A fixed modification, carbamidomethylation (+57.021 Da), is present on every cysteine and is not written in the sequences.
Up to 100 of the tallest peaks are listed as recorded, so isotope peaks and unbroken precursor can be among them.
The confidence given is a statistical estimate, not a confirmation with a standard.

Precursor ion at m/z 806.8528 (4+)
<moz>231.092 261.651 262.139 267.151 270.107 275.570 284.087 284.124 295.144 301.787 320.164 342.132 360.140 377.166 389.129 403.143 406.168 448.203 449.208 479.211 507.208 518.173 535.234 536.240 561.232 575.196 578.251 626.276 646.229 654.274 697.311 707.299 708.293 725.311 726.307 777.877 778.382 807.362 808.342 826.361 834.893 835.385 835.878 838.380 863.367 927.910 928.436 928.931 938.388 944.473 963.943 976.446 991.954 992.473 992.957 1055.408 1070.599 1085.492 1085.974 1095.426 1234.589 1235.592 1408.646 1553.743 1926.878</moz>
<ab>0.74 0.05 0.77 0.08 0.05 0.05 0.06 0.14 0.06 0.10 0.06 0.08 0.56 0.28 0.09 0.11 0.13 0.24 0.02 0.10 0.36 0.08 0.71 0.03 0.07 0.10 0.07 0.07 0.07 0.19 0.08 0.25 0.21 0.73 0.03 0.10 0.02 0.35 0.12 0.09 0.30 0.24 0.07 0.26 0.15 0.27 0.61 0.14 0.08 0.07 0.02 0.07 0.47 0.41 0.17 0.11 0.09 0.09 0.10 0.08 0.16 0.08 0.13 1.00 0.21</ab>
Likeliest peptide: TEEFFATDDGEGAWDYRPEGILW[+3.9949]SADDK, probability 90%
Modifications: oxidation to kynurenine on W23
Formula: C143H198N34O52
Error: -2.3 ppm
Intensity explained: 58%
Bond coverage: 14 of 27
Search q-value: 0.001
Protein match: Dipeptidyl-peptidase V (SMACR_04565, A0A8S9A5Q7)
Location: 350-377
Precursor neutral mass: 3223.382 Da
Residues the ladder does not order: T1-E3, D8-E11, G12-W14, Y16-R17, P18-I21, L22-W23, D27-K28
Interpreted peaks:
y2	262.139
y3	377.166
y4	448.203
y5	535.234
y7	838.380
y11	1234.589
y13	1553.743
y14 2+	834.893
y17 2+	991.954
b3	360.140
b4	507.208
b5	654.274
b6	725.311
b7	826.361
y6-NH3	708.293
b3-H2O	342.132
b6-H2O	707.299
b10-H2O	1095.426
a4	479.211
a5	626.276
internal-PEG	284.124
internal-FF	295.144
internal-TDDG	389.129
internal-ATDD	403.143
y4 13C	449.208
y5 13C	536.240
y11 13C	1235.592

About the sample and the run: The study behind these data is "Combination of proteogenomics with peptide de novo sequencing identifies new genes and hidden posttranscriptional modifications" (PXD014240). The sample derives from Sordaria macrospora. Recorded for this sample: strain: R19027 (wild type); genotype: wild type; genome: PRJNA391581; material: mycelium; time: 7 days; medium: BMM liquid medium; method: trypsin digestion, pH 8. The protease here was trypsin.